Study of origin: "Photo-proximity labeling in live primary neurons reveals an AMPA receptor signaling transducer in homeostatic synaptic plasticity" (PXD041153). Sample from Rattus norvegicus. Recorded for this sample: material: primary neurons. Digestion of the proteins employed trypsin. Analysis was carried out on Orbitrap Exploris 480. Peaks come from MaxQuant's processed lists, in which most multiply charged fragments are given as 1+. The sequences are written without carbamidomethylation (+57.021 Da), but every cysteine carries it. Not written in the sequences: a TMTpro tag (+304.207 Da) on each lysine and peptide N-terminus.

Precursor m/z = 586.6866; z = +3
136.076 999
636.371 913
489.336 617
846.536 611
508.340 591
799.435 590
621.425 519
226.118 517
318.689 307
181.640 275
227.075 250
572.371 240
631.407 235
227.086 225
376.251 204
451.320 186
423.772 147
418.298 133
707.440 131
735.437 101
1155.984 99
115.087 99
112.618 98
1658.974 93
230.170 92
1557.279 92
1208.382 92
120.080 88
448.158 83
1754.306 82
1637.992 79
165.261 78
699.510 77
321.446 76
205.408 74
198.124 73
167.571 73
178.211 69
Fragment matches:
ion	m/z
imm. Y	136.076
internal PQ-CO	198.124
internal PQ	226.118
b1+	376.251
y5++	423.772
y1+	451.320
b2+	489.336
y2+	508.340
b3-CH4SO+	572.371
y3+	621.425
b3+	636.371
b4-CH4SO+	735.437
b4+	799.435
y5+	846.536
Possible sequences:
- ALM(+15.99)YIPQLGK (0.99)
Chemical formula: C69[13C]14H138N14[15N]4O20S
Calculated monoisotopic mass: 1757.0407 Da
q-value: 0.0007